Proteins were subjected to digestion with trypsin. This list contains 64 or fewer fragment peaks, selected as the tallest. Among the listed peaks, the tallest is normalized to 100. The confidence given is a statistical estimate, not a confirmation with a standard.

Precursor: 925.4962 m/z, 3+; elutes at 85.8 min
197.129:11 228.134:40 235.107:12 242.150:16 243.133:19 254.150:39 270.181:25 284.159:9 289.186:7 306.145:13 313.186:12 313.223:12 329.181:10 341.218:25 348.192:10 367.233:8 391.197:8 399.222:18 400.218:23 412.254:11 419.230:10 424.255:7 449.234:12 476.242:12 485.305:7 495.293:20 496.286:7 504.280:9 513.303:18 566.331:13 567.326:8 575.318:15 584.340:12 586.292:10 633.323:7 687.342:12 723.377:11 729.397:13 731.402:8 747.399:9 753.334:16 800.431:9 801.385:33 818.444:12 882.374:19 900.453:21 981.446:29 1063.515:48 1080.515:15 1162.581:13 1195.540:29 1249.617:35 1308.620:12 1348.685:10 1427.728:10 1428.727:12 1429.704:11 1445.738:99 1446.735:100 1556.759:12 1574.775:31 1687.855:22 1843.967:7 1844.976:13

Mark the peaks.
449.234 -> y4, 586.292 -> y5, 687.342 -> y6, 801.385 -> y7, 900.453 -> y8, 1063.515 -> y9, 1162.581 -> y10, 1249.617 -> y11, 1348.685 -> y12, 1445.738 -> y13, 723.377 -> y13^2, 1574.775 -> y14, 1687.855 -> y15, 1843.967 -> y17, 400.218 -> b4, 513.303 -> b5, 584.340 -> b6, 747.399 -> b7, 818.444 -> b8, 1427.728 -> y13-H2O, 1556.759 -> y14-H2O, 254.150 -> b3-H2O, 495.293 -> b5-H2O, 566.331 -> b6-H2O, 729.397 -> b7-H2O, 800.431 -> b8-H2O, 485.305 -> a5, 197.129 -> int. PV, 228.134 -> int. VQ, 235.107 -> int. AY, 242.150 -> int. QL, 243.133 -> int. IE, 270.181 -> int. IGV, 284.159 -> int. PVS, 306.145 -> int. AYA, 313.186 -> int. QLA, 329.181 -> int. TVQ, 341.218 -> int. VQL, 348.192 -> int. LAY, 399.222 -> int. GVIE, 412.254 -> int. VQLA, 419.230 -> int. LAYA, 476.242 -> int. QLAY, 567.326 -> b6-H2O+i, 1428.727 -> y13-H2O+i, 1446.735 -> y13+i, 1844.976 -> y17+i

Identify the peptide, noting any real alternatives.
  ATVQLAYAIGVIEPVSVYVNTHNTSK | 99%

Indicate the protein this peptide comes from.
S-adenosylmethionine synthase (metK, A0A0J8K189, Helicobacter pylori), residues 295 to 320.

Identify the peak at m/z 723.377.
Identity of m/z 723.377: y13^2 - the last 13 residues (PVSVYVNTHNTSK), charge 2+.